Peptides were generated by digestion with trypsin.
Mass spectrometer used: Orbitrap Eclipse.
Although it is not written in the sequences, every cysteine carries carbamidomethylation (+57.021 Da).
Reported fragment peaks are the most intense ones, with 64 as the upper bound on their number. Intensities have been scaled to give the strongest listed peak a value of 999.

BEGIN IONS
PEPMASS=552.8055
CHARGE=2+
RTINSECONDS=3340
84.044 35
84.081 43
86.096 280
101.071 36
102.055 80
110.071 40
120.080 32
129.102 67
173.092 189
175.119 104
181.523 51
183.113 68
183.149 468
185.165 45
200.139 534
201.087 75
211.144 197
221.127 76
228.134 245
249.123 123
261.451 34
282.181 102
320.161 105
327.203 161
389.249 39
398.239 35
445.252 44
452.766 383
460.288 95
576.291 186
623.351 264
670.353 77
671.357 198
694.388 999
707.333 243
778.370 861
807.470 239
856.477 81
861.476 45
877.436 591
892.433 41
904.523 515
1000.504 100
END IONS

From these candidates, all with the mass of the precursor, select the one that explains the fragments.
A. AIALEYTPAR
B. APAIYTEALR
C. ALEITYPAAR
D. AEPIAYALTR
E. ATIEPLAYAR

Choice D, AEPIAYALTR. Totals of matched b and y ions: 1 for A, 1 for B, 1 for C, 9 for D and 2 for E.

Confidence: almost certain, 99%
Annotated peaks:
- y6+, 694.388
- y8+, 904.523
- y8++, 452.766
- immonium L/I, 86.096
- y5+, 623.351
- y7+, 807.470
- a2+, 173.092
- y1+, 175.119
- int(PIA), 282.181
- y4+, 460.288
- immonium E, 102.055
- b2+, 201.087
- y3+, 389.249
- immonium E-H2O, 84.044